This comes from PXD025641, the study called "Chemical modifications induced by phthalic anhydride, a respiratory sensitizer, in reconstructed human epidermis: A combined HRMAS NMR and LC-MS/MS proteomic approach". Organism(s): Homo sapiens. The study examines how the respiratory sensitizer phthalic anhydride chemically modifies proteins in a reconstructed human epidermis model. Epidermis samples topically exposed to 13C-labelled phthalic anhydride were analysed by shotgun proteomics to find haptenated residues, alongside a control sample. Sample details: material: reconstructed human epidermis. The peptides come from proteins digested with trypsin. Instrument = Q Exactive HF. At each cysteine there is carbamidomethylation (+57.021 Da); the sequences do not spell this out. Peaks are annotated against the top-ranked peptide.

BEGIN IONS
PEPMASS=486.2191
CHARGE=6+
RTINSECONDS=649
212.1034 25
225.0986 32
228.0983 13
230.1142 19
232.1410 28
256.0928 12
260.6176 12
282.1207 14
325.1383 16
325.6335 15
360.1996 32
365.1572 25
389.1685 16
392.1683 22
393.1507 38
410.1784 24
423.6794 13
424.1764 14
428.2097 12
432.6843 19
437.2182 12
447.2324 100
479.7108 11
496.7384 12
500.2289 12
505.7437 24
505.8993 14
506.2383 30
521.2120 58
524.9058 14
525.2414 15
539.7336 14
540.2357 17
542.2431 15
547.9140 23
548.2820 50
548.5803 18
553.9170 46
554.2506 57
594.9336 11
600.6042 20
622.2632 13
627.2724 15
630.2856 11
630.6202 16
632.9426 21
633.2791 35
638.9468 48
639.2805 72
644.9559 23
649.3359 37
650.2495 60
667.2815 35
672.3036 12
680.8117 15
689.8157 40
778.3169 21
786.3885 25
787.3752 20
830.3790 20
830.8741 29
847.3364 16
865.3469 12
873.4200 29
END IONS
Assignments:
225.10	internal-SH
232.14	y2+
256.09	b3-NH3+
260.62	b5-H2O++
282.12	internal-GSH
325.14	b6-H2O++
325.63	b6-NH3++
360.20	y3+
389.17	b7-H2O++
392.17	b4-H2O+
393.15	b4-NH3+
410.18	b4+
428.21	y8-H2O++
432.68	b8-H2O++
437.22	y8++
447.23	y4+
496.74	y9-H2O++
505.74	y9++
505.90	y14+++
521.21	b5-NH3+
524.91	y15+++
525.24	y15+++ isotope
539.73	b10-H2O++
540.24	b10-H2O++ isotope
548.28	y5+
553.92	y16+++
554.25	y16+++ isotope
650.25	b6-NH3+
667.28	b6+
680.81	y13-H2O++
689.82	y13++
778.32	b7-NH3+
786.39	y7+
830.38	y16++
830.87	y16++ isotope
865.35	b8-NH3+
873.42	y8+
Candidate sequences:
* QGSHQEQSVDR(cit)SGHSGSHHSHTTSQGR	40%
* QGSHQEQSVDRSGHSGSHHSHTTSQGR picked at isotope +1	25%
* QGSHQEQ(deam)SVDRSGHSGSHHSHTTSQGR	10%
* another sequence or form	25%